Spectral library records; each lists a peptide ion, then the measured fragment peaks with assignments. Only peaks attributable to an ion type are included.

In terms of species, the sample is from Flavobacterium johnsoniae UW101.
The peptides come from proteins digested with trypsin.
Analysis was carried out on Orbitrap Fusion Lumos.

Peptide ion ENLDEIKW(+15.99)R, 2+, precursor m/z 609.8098
158.0917 / 23 <y1-NH3>,
175.1185 / 283 <y1>,
200.1393 / 48 <int. NL-CO>,
201.1236 / 56 <int. LD-CO>,
216.0978 / 134 <a2>,
226.0818 / 320 <b2-H2O>,
227.0659 / 62 <b2-NH3>,
228.1343 / 55 <int. NL>,
229.1179 / 69 <int. LD>,
242.1861 / 28 <int. IK>,
244.0924 / 433 <b2>,
245.0766 / 135 <int. DE>,
329.1823 / 49 <a3>,
339.1660 / 151 <b3-H2O>,
343.1605 / 38 <int. NLD>,
357.1768 / 37 <b3>,
358.1611 / 62 <int. LDE>,
365.2059 / 61 <y5-H2O++>,
374.2119 / 50 <y5++>,
377.1929 / 373 <y2>,
431.7245 / 122 <y6++>,
454.1927 / 131 <b4-H2O>,
488.2661 / 235 <y7++>,
505.2878 / 484 <y3>,
545.2874 / 164 <y8++>,
583.2372 / 68 <b5-H2O>,
600.8040 / 378 <prec-H2O++>,
601.3494 / 35 <y4-NH3>,
618.3717 / 363 <y4>,
729.4045 / 91 <y5-H2O>,
747.4141 / 543 <y5>,
844.4286 / 95 <y6-H2O>,
862.4407 / 1000 <y6>,
975.5242 / 421 <y7>
Chance of being right: 90%

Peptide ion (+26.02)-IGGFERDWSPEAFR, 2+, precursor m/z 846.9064
158.0912 / 258 <y1-NH3>,
169.1330 / 236 <a2>,
175.1180 / 1000 <y1>,
197.1274 / 197 <b2>,
227.1013 / 227 <int. PE>,
298.1411 / 175 <int. PEA>,
322.1874 / 256 <y2>,
373.2227 / 348 <a4>,
393.2230 / 945 <y3>,
401.2178 / 167 <b4>,
619.3168 / 602 <y5>,
706.3469 / 547 <y6>,
777.3563 / 246 <y13++>,
801.3862 / 768 <b7>,
837.9033 / 208 <prec-H2O++>,
892.4265 / 969 <y7>,
989.4420 / 247 <y8-H2O>,
1007.4565 / 692 <y8>,
1046.5011 / 289 <a9>,
1056.4857 / 312 <b9-H2O>,
1074.4957 / 920 <b9>,
1146.5315 / 219 <y9-NH3>,
1275.5752 / 279 <y10-NH3>,
1300.5913 / 608 <b11>,
1371.6294 / 364 <b12>,
1479.6655 / 238 <y12-NH3>,
1490.7062 / 302 <a13>,
1518.6879 / 219 <b13>
Chance of being right: 90%